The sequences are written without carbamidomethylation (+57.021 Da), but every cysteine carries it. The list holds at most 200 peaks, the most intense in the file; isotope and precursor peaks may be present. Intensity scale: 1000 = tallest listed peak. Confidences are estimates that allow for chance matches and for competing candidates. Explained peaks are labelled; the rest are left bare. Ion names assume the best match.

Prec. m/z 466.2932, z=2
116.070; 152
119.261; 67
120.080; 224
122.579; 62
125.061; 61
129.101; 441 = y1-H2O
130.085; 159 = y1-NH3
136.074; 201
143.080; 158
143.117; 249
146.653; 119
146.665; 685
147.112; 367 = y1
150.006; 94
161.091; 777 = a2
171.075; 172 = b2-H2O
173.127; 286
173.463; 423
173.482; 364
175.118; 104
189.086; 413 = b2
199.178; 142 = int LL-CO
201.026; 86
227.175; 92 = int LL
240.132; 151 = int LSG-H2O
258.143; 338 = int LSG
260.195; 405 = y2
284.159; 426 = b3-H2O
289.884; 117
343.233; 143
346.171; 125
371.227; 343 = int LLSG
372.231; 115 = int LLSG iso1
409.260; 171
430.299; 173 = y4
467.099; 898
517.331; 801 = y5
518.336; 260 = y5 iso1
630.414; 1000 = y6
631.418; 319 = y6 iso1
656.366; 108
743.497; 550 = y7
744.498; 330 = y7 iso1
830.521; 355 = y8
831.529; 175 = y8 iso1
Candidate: TSLLSGLLK (confidence 0.99)
Modified residues: none
Explained intensity: 63%
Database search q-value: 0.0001
Measured neutral mass: 930.572 Da

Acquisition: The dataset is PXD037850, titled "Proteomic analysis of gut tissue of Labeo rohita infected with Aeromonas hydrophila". Taxonomy: Labeo rohita. Experimental condition: material: intestine tissue; treatment: vehicle (PBS injection); time: 48 hours post infection. Protein cleavage by trypsin. Acquisition: HCD on Orbitrap Fusion.